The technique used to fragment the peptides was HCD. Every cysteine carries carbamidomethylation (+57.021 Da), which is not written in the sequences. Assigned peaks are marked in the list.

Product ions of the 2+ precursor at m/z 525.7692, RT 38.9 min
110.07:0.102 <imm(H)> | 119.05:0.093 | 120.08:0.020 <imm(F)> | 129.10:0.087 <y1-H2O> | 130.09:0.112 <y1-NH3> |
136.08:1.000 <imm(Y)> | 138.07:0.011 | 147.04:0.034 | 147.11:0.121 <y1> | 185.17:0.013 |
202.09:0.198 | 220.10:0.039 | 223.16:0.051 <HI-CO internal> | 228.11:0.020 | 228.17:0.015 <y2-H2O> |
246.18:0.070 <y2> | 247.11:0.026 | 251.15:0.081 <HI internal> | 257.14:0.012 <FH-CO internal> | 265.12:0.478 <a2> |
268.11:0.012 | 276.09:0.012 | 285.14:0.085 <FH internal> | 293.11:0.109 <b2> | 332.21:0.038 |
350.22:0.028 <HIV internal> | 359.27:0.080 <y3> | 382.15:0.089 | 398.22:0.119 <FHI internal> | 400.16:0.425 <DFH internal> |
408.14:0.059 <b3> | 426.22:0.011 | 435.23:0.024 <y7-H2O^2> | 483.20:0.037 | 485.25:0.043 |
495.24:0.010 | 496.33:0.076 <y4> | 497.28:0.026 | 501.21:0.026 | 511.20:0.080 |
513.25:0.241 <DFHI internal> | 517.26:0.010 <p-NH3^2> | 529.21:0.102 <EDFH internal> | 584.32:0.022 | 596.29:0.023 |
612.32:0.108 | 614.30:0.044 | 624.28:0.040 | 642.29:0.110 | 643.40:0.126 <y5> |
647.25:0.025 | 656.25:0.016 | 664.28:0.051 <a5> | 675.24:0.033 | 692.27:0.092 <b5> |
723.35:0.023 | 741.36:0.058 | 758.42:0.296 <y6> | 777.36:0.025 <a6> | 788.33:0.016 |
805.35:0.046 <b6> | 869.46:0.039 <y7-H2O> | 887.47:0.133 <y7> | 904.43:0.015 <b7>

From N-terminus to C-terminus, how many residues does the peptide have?
8 residues long.

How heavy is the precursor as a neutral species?
1049.524 Da, i.e. (m/z − 1.00728) × 2.

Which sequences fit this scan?
YEDFHIVK
Confidence: 0.99
Not ruled out: none in contention

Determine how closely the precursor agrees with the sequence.
The error is +5.4 ppm relative to the theoretical m/z of 525.7664.